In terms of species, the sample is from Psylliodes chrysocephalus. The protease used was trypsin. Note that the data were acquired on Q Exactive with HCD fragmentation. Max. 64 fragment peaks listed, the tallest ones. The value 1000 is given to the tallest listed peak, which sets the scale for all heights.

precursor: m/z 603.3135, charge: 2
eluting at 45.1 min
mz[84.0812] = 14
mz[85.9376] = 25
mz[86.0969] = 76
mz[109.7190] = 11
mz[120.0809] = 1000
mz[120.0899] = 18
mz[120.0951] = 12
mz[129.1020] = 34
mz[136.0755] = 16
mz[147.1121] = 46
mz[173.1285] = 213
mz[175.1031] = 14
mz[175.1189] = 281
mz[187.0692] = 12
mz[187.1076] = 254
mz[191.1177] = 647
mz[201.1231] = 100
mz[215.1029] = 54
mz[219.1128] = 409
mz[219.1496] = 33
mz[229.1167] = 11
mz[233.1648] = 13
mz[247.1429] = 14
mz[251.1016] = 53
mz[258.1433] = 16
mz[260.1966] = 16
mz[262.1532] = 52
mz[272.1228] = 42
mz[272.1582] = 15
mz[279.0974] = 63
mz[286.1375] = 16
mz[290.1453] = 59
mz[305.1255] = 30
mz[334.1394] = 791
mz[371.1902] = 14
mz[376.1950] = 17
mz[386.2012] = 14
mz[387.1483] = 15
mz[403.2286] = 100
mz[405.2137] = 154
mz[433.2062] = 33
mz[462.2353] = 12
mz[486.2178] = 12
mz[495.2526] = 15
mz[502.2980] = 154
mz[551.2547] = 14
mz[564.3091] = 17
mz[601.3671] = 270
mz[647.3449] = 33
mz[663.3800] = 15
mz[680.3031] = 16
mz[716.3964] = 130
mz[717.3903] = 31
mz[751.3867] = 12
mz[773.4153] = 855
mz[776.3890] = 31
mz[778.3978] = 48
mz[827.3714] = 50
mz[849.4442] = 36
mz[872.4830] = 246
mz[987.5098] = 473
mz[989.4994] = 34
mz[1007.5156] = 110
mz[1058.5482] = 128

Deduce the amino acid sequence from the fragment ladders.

Converting the precursor at m/z 603.3135 (2+) to neutral mass gives 1204.612 Da.

Starting from water plus a proton (19.018), the y series reads from the C-terminus:
y1 175.1189: +156.1011 = R
y2 290.1453: +115.0264 = D
y3 403.2286: +113.0833 = L/I
y4 502.2980: +99.0694 = V
y5 601.3671: +99.0691 = V
y6 716.3964: +115.0293 = D
y7 773.4153: +57.0189 = G
y8 872.4830: +99.0677 = V
y9 987.5098: +115.0268 = D
y10 1058.5482: +71.0384 = A
End of the y ladder to MH+: 147.07 = F

The b ions, taken from the N-terminus, build up from a proton (1.007):
b2 219.1128: +218.1055 = possibly A + F
b3 334.1394: +115.0266 = D
b4 433.2062: +99.0668 = V

The peptide that matches is FADVGDVVIDR, with a calculated mass of 1204.609 Da. Telling L from I takes more than these masses.

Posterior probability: 0.99
Peak assignments:
86.0969 → imm. L/I
120.0809 → imm. F
175.1189 → y1+
187.0692 → int(AD)
187.1076 → int(DV-CO)
191.1177 → a2+
201.1231 → int(ID-CO)
215.1029 → int(DV)
219.1128 → b2+
229.1167 → int(ID)
272.1228 → int(DVG)
286.1375 → int(ADV)
290.1453 → y2+
334.1394 → b3+
371.1902 → int(VGDV)
386.2012 → y3-NH3+
387.1483 → int(DVGD)
403.2286 → y3+
405.2137 → a4+
433.2062 → b4+
502.2980 → y4+
601.3671 → y5+
716.3964 → y6+
773.4153 → y7+
872.4830 → y8+
987.5098 → y9+
1058.5482 → y10+